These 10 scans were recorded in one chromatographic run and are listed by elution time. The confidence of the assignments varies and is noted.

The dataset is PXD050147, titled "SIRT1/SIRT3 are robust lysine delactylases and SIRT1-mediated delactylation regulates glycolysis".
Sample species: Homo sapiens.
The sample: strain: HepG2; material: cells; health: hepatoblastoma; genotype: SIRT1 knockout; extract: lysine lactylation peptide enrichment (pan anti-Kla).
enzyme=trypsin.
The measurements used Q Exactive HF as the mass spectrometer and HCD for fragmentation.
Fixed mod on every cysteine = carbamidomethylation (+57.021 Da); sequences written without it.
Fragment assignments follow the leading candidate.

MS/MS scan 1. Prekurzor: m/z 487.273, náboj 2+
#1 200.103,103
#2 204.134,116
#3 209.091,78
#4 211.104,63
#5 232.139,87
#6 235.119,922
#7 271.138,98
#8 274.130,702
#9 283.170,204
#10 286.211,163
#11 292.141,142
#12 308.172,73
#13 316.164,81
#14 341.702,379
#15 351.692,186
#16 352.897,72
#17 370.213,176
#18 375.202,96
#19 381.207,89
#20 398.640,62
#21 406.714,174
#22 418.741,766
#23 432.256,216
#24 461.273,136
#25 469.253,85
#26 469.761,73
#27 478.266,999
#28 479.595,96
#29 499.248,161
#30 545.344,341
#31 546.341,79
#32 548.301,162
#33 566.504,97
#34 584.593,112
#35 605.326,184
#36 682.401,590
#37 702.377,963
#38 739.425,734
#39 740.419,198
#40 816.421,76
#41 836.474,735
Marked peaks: 232.139 y2, 432.256 y3, 545.344 y4, 682.401 y5, 341.702 y5^2, 739.425 y6, 370.213 y6^2, 836.474 y7, 418.741 y7^2, 235.119 b2, 292.141 b3, 274.130 b3-H2O, 478.266 parent-H2O^2, 308.172 int(GHL)
Call: HPGHLK(lac)GR (prob. 0.90)
Elemental formula: C42H68N16O11; Explained intensity: 63%; Neutral mass: 972.531 Da; Order not shown by the fragments: G7-R8

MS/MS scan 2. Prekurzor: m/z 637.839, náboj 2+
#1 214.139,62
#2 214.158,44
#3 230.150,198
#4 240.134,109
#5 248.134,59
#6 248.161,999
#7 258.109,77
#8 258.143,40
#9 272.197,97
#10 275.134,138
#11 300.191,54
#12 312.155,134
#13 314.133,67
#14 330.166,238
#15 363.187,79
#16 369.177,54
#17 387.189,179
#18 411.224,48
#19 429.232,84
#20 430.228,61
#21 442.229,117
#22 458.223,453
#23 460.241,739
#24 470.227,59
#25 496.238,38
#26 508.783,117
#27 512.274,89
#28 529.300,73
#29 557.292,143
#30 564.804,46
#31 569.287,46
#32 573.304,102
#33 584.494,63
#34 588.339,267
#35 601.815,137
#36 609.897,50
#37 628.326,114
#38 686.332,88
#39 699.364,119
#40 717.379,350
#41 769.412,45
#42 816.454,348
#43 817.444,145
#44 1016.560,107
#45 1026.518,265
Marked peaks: 248.161 y2, 363.187 y3, 460.241 y4, 588.339 y5, 717.379 y6, 816.454 y7, 1016.560 y8, 508.783 y8^2, 573.304 y9^2, 601.815 y10^2, 258.109 b3, 458.223 b4, 557.292 b5, 686.332 b6, 1026.518 b9, 230.150 y2-H2O, 442.229 y4-H2O, 699.364 y6-H2O, 430.228 a4, 529.300 a5, 628.326 parent-H2O^2, 240.134 int(EK-H2O), 258.143 int(EK), 272.197 int(K(lac)V-CO), 300.191 int(K(lac)V), 312.155 int(EK(lac)-H2O), 314.133 int(PDT), 330.166 int(EK(lac)), 369.177 int(GEK(lac)-H2O), 387.189 int(GEK(lac)), 411.224 int(EK(lac)V-H2O), 429.232 int(EK(lac)V), 470.227 int(EKPD)
Call: AGEK(lac)VEKPDTK isolated at M+1 (prob. 0.90)
Elemental formula: C54H92N14O21; Explained intensity: 88%; Neutral mass: 1273.663 Da (M+1 peak); Order not shown by the fragments: T10-K11

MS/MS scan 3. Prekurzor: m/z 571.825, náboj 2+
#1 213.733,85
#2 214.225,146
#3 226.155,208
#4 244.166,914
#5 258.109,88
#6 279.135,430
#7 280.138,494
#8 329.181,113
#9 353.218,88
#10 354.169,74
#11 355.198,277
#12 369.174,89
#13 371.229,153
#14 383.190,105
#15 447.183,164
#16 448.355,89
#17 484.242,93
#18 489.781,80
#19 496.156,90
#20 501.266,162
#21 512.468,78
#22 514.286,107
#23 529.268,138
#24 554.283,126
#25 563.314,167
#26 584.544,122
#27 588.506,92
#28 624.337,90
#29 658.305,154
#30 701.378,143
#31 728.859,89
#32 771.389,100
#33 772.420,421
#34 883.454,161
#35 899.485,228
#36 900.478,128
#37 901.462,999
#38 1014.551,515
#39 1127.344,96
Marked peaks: 244.166 y2, 501.266 y4, 701.378 y5, 772.420 y6, 901.462 y7, 1014.551 y8, 371.229 b3, 899.485 b7, 226.155 y2-H2O, 355.198 y3-H2O, 484.242 y4-NH3, 883.454 y7-H2O, 353.218 b3-H2O, 563.314 parent-NH3^2, 258.109 int(QE), 329.181 int(K(lac)Q), 514.286 int(LEAK(lac))
Call: KLEAK(lac)QEPK (prob. 0.75); alternatively another sequence or form (prob. 0.25)
Neutral mass: 1141.635 Da

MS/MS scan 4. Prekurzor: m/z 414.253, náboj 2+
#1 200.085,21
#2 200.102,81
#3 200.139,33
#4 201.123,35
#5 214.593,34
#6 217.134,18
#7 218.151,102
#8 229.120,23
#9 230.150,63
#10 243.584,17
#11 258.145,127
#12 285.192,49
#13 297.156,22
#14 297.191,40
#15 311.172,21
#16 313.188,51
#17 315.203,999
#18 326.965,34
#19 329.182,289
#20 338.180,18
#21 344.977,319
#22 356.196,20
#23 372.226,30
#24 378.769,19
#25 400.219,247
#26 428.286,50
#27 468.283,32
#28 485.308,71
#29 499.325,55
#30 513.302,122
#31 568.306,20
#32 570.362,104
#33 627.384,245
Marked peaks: 218.151 y2, 315.203 y3, 428.286 y4, 499.325 y5, 570.362 y6, 627.384 y7, 258.145 b2, 329.182 b3, 400.219 b4, 513.302 b5, 200.139 y2-H2O, 201.123 y2-NH3, 297.191 y3-H2O, 311.172 b3-H2O, 230.150 a2, 372.226 a4, 485.308 a5, 200.102 int(GAA), 313.188 int(GAAI)
Call: K(lac)GAAIPAK (prob. 0.75); alternatively another sequence or form (prob. 0.25)
Neutral mass: 826.491 Da

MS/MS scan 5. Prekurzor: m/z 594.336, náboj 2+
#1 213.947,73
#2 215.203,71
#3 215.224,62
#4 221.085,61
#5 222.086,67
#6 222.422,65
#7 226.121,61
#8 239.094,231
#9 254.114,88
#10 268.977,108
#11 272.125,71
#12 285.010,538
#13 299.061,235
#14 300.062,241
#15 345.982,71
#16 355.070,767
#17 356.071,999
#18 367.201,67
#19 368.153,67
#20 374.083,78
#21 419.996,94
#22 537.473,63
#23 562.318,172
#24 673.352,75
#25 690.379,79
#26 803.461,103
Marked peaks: 562.318 y5, 690.379 y6, 803.461 y7, 272.125 b3, 673.352 y6-NH3, 254.114 b3-H2O, 367.201 b4-H2O
Call: SPSLLQSGAK(lac)K (prob. 0.35); alternatively another sequence or form (prob. 0.65)
Neutral mass: 1186.657 Da

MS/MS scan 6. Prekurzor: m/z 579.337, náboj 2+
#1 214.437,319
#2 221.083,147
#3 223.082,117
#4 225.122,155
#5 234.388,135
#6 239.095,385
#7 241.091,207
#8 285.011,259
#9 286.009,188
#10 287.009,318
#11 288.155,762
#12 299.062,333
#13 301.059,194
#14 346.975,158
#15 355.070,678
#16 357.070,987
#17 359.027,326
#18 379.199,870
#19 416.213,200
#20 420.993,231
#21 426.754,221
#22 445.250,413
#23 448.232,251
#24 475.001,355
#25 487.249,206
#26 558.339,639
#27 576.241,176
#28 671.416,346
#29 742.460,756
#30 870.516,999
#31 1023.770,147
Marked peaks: 445.250 y4, 558.339 y5, 671.416 y6, 742.460 y7, 870.516 y8, 288.155 b2, 416.213 b3, 487.249 b4
Call: SK(lac)QAILAAQR (prob. 0.75); alternatively another sequence or form (prob. 0.25)
Neutral mass: 1156.659 Da

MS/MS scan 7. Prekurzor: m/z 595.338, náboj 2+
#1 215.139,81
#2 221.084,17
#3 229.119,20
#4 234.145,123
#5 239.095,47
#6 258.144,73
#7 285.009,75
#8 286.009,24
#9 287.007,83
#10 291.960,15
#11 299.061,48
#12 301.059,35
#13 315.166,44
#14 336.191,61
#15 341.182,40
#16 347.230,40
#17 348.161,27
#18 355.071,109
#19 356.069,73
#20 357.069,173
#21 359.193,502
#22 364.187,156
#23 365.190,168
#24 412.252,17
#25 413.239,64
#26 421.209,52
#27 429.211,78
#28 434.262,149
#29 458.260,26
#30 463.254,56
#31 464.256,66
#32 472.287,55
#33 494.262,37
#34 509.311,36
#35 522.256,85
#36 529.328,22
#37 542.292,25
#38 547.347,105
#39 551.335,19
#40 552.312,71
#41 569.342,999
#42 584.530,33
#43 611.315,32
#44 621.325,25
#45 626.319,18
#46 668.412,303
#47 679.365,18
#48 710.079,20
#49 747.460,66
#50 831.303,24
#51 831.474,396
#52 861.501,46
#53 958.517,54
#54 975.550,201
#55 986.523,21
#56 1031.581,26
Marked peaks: 472.287 y4, 569.342 y5, 668.412 y6, 831.474 y7, 1031.581 y8, 359.193 b3, 522.256 b4, 621.325 b5, 551.335 y5-H2O, 552.312 y5-NH3, 341.182 b3-H2O, 494.262 a4, 258.144 int(GK(lac)), 336.191 int(K(lac)Y-CO), 364.187 int(K(lac)Y), 421.209 int(GK(lac)Y), 463.254 int(K(lac)YV)
Call: TGK(lac)YVPPSLR (prob. 0.75); alternatively another sequence or form (prob. 0.25)
Neutral mass: 1188.661 Da

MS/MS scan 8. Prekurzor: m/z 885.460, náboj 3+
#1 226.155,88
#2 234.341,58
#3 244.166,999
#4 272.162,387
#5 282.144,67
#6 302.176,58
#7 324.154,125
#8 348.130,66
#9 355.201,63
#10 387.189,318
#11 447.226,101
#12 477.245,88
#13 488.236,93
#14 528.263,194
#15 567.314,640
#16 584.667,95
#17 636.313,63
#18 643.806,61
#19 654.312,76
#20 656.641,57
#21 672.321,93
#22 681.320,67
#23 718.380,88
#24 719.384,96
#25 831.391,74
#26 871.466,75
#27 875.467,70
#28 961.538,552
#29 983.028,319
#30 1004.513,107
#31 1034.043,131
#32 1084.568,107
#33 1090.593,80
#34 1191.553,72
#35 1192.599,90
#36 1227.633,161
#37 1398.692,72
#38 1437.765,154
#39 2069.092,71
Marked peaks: 244.166 y2, 567.314 y5, 961.538 y9, 1090.593 y10, 1227.633 y11, 1437.765 y13, 719.384 y13^2, 983.028 y18^2, 272.162 b2, 387.189 b3, 488.236 b4, 226.155 y2-H2O, 355.201 y3-H2O, 875.467 y16-NH3^2, 672.321 b6-H2O, 1084.568 b10-H2O, 282.144 int(PPS), 324.154 int(EPP), 477.245 int(PIHE)
Call: K(lac)ADTTTPTTIDPIHEPPSLPPEPK (prob. 0.40); alternatively another sequence or form (prob. 0.60)
Neutral mass: 2653.358 Da

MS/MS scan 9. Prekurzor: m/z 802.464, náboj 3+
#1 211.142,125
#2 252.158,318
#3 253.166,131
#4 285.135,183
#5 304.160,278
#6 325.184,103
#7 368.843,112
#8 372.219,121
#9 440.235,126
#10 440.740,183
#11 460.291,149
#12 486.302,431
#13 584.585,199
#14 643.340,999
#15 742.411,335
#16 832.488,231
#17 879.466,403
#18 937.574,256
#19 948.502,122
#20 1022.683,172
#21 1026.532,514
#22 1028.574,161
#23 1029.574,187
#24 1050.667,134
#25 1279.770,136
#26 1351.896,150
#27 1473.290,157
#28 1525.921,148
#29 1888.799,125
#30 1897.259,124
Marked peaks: 304.160 y2, 643.340 y5, 742.411 y6, 879.466 y7, 440.235 y7^2, 1026.532 y8, 937.574 b8, 1050.667 b9, 1279.770 b11, 1525.921 b13, 253.166 b2-NH3, 460.291 b8-H2O^2, 211.142 int(PI), 285.135 int(FH), 440.740 y7^2 13C
Call: IRPIK(lac)ASVITQVFHVPLEER isolated at M+1 (prob. 0.40); alternatively another sequence or form (prob. 0.60)
Neutral mass: 2404.370 Da (M+1 peak)

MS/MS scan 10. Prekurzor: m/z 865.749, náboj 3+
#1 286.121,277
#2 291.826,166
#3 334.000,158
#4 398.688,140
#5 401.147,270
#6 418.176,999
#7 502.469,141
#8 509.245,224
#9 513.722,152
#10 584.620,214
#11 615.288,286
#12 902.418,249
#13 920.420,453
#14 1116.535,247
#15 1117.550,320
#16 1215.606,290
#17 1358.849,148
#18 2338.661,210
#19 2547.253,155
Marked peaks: 418.176 y4, 615.288 b5, 920.420 b8, 509.245 b9^2, 1116.535 b10, 1215.606 b11, 401.147 y4-NH3, 902.418 b8-H2O, 286.121 int(PGM)
Call: HGGYK(lac)FSAPVVPSSFNFGGPAPGMN isolated at M+1 (prob. 0.40); alternatively another sequence or form (prob. 0.60)
Neutral mass: 2594.225 Da (M+1 peak)